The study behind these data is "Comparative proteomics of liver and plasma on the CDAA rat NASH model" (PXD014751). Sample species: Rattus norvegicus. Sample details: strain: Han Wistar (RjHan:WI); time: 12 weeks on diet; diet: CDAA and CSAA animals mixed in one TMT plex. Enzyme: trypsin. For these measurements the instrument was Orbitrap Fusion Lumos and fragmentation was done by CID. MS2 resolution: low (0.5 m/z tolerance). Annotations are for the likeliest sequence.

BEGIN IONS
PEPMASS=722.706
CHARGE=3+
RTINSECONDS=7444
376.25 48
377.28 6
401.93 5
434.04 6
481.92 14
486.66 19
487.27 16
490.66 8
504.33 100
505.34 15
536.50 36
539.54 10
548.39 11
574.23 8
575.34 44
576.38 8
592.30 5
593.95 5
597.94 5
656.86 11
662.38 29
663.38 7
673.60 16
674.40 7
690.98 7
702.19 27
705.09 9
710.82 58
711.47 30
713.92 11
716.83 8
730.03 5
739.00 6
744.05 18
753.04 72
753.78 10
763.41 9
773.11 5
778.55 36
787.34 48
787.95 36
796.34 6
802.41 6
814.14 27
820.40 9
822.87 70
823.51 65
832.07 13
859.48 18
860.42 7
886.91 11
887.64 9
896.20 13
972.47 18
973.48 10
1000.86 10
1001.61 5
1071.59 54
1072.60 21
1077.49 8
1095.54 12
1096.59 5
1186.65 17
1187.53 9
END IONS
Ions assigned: y1 +K[TMT6plex] at 376.25, y2 +Q at 504.33, y3 +A at 575.34, y4 +S at 662.38, y5 +T at 763.41, y6 +G at 820.40, y7++ +C[Carbamidomethyl] at 490.66, y8 +D at 1095.54, y8++ at 548.39, y9++ +V at 597.94, b6 at 859.48, b7 +L at 972.47, b8 +V at 1071.59, b8++ at 536.50, b9 +D at 1186.65, b9++ at 593.95, b11++ +C[Carbamidomethyl]G at 702.19, b12++ +T at 753.04, b13++ +S at 796.34, b14++ +A at 832.07, b15++ +Q at 896.20, y2-NH3 at 487.27, y6-H2O at 802.41, y8-H2O at 1077.49, b12-H2O++ at 744.05, b13-H2O++ at 787.34, b14-H2O++ at 822.87, b15-H2O++ at 886.91, prec-H2O+++ at 716.83, y1 13C at 377.28, y2 13C at 505.34, y3 13C at 576.38, y4 13C at 663.38, b6 13C at 860.42, b7 13C at 973.48, b8 13C at 1072.60, y8 13C at 1096.59, b9 13C at 1187.53
Ranked matches:
1) [TMT6plex]-LNSEGELVDC[Carbamidomethyl]GTSAQK[TMT6plex] (99%)
Molecular formula: C84[13C]8H154N22[15N]2O33S
Share of listed intensity explained: 66%
Observed mass: 2165.096 Da
Order not shown by the fragments: L1-E6